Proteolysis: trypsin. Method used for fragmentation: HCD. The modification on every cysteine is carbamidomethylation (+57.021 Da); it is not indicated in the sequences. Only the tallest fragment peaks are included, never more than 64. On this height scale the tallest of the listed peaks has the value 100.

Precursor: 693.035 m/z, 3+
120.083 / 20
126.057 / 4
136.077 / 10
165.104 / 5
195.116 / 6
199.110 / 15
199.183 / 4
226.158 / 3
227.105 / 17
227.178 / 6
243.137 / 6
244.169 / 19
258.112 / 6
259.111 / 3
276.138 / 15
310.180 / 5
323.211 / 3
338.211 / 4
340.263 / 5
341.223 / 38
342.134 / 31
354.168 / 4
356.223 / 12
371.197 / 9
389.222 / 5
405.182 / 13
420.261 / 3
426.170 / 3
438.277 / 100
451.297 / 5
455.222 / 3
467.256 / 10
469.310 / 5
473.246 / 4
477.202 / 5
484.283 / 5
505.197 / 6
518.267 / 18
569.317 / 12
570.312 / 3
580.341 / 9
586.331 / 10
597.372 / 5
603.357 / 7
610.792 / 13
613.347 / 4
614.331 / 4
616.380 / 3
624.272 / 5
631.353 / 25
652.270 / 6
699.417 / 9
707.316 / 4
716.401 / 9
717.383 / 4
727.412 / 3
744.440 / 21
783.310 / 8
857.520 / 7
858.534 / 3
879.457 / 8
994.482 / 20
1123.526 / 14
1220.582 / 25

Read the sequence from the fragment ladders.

For the precursor at m/z 693.035 in charge state 3+, the neutral mass is 2076.083 Da.

Beginning at water plus a proton (19.018), read the y ions from the C-terminus:
y2 244.169: +225.151 = tentatively K + P, order unknown
y3 341.223: +97.054 = P
y4 438.277: +97.054 = P
y5 569.317: +131.040 = M
y7 879.457: +310.140 = tentatively F + Y, order unknown
y8 994.482: +115.025 = D
y9 1123.526: +129.044 = E
y10 1220.582: +97.056 = P
Difference between MH+ and the last y ion: 856.51 = a gap that this step does not resolve

The b-ion series, read from the N-terminus, with a start of 1.007 (one proton):
b2 276.138: +275.131 = tentatively F + Q, or K + M(+15.99), order unknown
b3 405.182: +129.044 = E
b4 518.267: +113.085 = L/I
b5 631.353: +113.086 = L/I
b6 744.440: +113.087 = L/I
b7 857.520: +113.080 = L/I

Partial sequence: [275.131]ELLLLPED[310.140]MPP[225.151]. Leu and Ile weigh the same, so both are written L.

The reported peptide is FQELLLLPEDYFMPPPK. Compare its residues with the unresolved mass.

Gap 275.131 -> FQ (275.127)
Gap 310.140 -> YF (310.132)
Gap 225.151 -> PK (225.148)
Calculated mass 2076.064 Da; observed 2076.083 Da.

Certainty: 0.99
Assigned peaks: {"244.169": "y2 +PK", "341.223": "y3 +P", "438.277": "y4 +P", "569.317": "y5 +M", "879.457": "y7 +YF", "994.482": "y8 +D", "1123.526": "y9 +E", "1220.582": "y10 +P", "610.792": "y10(2+)", "276.138": "b2 +FQ", "405.182": "b3 +E", "518.267": "b4 +L", "631.353": "b5 +L", "744.440": "b6 +L", "857.520": "b7 +L", "226.158": "y2-H2O", "323.211": "y3-H2O", "259.111": "b2-NH3", "613.347": "b5-H2O", "614.331": "b5-NH3", "727.412": "b6-NH3", "603.357": "a5", "195.116": "internal-PP", "199.110": "internal-PE-CO", "199.183": "internal-LL-CO", "227.105": "internal-PE", "227.178": "internal-LL", "243.137": "internal-EL", "258.112": "internal-QE", "338.211": "internal-ELL-H2O", "340.263": "internal-LLL", "342.134": "internal-PED", "356.223": "internal-ELL", "371.197": "internal-QEL", "426.170": "internal-DYF", "455.222": "internal-LPED", "469.310": "internal-ELLL", "484.283": "internal-QELL", "505.197": "internal-PEDY", "652.270": "internal-PEDYF", "783.310": "internal-PEDYFM", "120.083": "imm. F", "136.077": "imm. Y"}